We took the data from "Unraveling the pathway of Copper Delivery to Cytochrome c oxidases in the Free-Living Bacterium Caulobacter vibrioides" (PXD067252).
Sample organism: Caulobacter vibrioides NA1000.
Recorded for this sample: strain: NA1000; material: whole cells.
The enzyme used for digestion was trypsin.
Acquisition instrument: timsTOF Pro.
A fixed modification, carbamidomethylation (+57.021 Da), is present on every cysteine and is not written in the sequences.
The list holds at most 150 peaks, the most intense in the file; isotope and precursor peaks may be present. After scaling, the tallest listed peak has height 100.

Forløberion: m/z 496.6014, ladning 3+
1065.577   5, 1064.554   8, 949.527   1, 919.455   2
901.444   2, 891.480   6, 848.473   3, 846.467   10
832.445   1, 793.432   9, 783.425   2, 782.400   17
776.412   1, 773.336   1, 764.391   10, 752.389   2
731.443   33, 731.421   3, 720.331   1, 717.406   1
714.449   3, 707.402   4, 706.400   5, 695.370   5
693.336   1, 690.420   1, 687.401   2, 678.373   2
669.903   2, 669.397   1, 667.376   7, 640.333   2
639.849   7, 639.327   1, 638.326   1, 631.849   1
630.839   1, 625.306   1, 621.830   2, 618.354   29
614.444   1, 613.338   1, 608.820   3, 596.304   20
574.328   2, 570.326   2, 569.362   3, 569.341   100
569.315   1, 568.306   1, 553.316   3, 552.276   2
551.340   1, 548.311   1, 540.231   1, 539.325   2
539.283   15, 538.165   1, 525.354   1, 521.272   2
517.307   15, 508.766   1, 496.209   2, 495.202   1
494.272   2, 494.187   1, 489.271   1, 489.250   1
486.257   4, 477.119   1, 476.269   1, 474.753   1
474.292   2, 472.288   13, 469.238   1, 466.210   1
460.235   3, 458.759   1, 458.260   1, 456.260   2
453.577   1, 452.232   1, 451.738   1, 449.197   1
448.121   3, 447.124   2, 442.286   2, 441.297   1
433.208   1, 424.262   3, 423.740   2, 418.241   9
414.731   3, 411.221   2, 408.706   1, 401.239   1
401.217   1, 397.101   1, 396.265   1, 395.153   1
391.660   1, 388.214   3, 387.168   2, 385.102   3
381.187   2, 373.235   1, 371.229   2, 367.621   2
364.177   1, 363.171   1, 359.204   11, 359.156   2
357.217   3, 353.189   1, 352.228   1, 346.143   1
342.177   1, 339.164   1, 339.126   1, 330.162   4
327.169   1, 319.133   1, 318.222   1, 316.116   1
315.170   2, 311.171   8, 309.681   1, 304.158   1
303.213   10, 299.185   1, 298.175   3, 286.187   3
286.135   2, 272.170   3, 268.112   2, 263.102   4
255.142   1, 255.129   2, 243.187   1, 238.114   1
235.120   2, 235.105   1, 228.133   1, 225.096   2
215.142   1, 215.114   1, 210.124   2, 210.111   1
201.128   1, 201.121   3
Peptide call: QVT[Dehydrated]IDGVSHPLSPR (0.50) / something unlisted (0.50)
Fragment matches:
mz,ion
569.34,y5
596.30,b6
782.40,b8
539.28,b5
472.29,y4
359.20,y3
764.39,b8-H2O
793.43,y7
311.17,b3
1064.55,y10
667.38,a7
706.40,y6
695.37,b7
707.40,y6 iso1
460.24,b9++
272.17,y2
388.21,y7-H2O++
608.82,b12++
298.18,int PLS
359.16,int DGVS
521.27,b5-H2O
919.46,b9
381.19,int GVSH
225.10,int SH
411.22,int VT[Dehydrated]ID
210.12,b2-H2O
621.83,y12-H2O++
235.12,int HP
342.18,y3-NH3
508.77,b10++
228.13,b2
568.31,a6
776.41,y7-NH3
630.84,y12++
949.53,y9